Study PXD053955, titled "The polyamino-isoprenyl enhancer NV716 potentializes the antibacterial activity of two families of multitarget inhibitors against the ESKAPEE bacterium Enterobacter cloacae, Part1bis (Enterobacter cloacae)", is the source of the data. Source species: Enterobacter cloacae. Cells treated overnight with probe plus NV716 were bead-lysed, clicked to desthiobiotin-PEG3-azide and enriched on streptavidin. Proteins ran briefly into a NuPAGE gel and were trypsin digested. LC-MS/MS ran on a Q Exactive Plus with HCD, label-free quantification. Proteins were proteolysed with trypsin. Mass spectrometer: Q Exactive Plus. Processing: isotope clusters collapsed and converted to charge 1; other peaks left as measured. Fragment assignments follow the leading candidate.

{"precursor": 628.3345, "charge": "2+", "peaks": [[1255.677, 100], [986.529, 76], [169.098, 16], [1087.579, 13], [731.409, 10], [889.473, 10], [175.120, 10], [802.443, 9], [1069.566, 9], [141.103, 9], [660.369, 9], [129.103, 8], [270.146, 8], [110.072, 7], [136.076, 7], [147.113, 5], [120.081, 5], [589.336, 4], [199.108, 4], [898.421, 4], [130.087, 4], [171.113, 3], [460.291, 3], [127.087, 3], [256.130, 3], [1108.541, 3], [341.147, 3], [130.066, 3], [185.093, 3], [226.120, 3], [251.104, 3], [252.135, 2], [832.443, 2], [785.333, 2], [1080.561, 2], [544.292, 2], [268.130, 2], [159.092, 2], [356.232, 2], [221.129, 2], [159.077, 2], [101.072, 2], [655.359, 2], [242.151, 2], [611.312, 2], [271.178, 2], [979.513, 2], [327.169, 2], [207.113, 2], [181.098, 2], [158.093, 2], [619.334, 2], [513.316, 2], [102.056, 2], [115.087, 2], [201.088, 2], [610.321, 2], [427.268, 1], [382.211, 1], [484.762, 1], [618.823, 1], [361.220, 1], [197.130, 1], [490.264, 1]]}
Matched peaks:
| m/z | ion |
|---|---|
| 175.120 | y1 |
| 361.220 | y3 |
| 460.291 | y4 |
| 589.336 | y5 |
| 660.369 | y6 |
| 731.409 | y7 |
| 802.443 | y8 |
| 889.473 | y9 |
| 986.529 | y10 |
| 1087.579 | y11 |
| 544.292 | y11++ |
| 169.098 | b2 |
| 270.146 | b3 |
| 158.093 | y1-NH3 |
| 484.762 | y10-H2O++ |
| 1069.566 | y11-H2O |
| 252.135 | b3-H2O |
| 141.103 | a2 |
| 242.151 | a3 |
| 619.334 | precursor-H2O++ |
| 159.077 | SA internal |
| 171.113 | PT-CO internal |
| 181.098 | PT-H2O internal |
| 185.093 | PS internal |
| 199.108 | PT internal |
| 201.088 | AE internal |
| 256.130 | PSA internal |
| 327.169 | PSAA internal |
| 102.056 | E immonium |
Best match: APTPSAAAEVVSR
Confidence: 0.99